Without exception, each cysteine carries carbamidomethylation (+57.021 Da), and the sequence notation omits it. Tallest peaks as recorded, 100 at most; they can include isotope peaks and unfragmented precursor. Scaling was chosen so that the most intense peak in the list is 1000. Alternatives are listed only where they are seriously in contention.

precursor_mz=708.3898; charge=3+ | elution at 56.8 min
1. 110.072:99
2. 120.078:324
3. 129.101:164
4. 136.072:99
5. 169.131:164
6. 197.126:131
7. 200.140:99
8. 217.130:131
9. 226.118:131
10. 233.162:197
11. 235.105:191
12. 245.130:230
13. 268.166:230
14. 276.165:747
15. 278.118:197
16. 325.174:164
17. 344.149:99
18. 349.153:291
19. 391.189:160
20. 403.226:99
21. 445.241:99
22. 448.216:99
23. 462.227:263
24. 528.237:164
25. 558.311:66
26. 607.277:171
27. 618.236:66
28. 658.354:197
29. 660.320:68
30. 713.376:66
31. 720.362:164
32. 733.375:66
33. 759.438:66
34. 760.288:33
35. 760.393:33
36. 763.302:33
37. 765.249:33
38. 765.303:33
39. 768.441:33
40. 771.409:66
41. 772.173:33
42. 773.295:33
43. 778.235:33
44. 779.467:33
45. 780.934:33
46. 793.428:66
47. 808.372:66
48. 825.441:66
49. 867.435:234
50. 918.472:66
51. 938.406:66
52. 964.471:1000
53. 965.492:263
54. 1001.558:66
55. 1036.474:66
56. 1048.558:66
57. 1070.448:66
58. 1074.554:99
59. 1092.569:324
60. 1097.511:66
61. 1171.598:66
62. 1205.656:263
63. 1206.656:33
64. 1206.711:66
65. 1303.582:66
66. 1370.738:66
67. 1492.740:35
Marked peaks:
mz,ion
276.165,y2 +TR
391.189,y3 +D
607.277,y5 +SE
720.362,y6 +L
867.435,y7 +F
964.471,y8 +P
1092.569,y9 +K
1205.656,y10 +I
1074.554,y9-H2O
825.441,y14-NH3 2+
233.162,a2
245.130,internal FP
268.166,internal PVA
349.153,internal AYN
658.354,internal PVAYNL
120.078,immonium F
1206.656,y10 iso1
Candidates:
#1 LFPVAYNLIKPFLSEDTR - 0.90
Modifications: none; Molecular formula: C101H155N23O27; Monoisotopic mass: 2122.1463 Da; Error: +0.6 ppm; Share of listed intensity explained: 52%; Cleavages seen: 8 of 17; Protein match: SEC14 like lipid binding 2 (SEC14L2, G1SDB9); Species: Oryctolagus cuniculus

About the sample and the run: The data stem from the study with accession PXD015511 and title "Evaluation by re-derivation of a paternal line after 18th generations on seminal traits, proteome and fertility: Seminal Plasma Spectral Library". The biological source of the sample is Oryctolagus cuniculus. The study asks whether 18 generations of selection for daily weight gain in a paternal rabbit line changed semen traits, the seminal plasma and sperm proteome, and fertility, by comparing two groups re-derived from vitrified embryos. These runs form a spectral library: a pool of seminal plasma from both groups, split into gel slices and run in data-dependent mode to support later SWATH quantification. Proteolytic enzyme: trypsin. These spectra were measured on TripleTOF 5600.